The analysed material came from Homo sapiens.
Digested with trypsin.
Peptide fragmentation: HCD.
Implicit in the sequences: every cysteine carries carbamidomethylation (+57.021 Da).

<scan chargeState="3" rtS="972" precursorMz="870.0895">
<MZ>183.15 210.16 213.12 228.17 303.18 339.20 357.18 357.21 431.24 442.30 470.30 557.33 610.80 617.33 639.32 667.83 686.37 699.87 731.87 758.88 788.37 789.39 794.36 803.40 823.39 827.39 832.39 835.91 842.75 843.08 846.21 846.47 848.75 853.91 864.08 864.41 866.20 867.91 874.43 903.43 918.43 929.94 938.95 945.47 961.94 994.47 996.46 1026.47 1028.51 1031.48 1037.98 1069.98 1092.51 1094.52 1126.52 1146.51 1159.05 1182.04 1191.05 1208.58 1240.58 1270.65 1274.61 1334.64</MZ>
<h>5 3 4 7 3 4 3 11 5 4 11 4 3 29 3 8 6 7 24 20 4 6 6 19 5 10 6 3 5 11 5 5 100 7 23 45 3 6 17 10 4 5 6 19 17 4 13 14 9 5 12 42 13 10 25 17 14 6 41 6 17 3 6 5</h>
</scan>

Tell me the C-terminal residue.
Arginine, R.

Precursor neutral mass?
2607.247 Da, the result of (m/z minus 1.00728) times 3.

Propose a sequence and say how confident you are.
* KVELSESEEDKGGKM(ox)AAADSVQQR	0.99

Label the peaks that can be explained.
parent-CH4SO+++ (848.75), parent-NH3+++ (864.41), y20++ (1069.98), y22++ (1191.05), y5 (617.33), y21++ (1126.52), y14++ (731.87), parent-H2O+++ (864.08), b14++ (758.88), y9 (945.47), y7 (803.40), b10 (1146.51), y23++ (1240.58), y18++ (961.94), y8 (874.43), y19++ (1026.47), y22-CH4SO++ (1159.05), y10 (1092.51), b19++ (996.46), y20-CH4SO++ (1037.98), b3 (357.21), b4 (470.30), y21-CH4SO++ (1094.52), y23+++ (827.39), b17++ (903.43), y10-CH4SO (1028.51), y13++ (667.83), b2 (228.17), y16++ (853.91), y14-CH4SO++ (699.87), b15++ (832.39), b11 (1274.61), b6 (686.37), y22+++ (794.36), y22-H2O++ (1182.04), y23-CH4SO++ (1208.58), b18++ (938.95), y15++ (789.39), b16++ (867.91), b18-H2O++ (929.94), y13 (1334.64), b15-H2O++ (823.39), b9 (1031.48), y3 (431.24), y17++ (918.43), b3-H2O (339.20), y19-CH4SO++ (994.47), a4 (442.30), b5 (557.33), y11++ (610.80), y12++ (639.32), y13-CH4SO (1270.65), y2 (303.18), b2-H2O (210.16)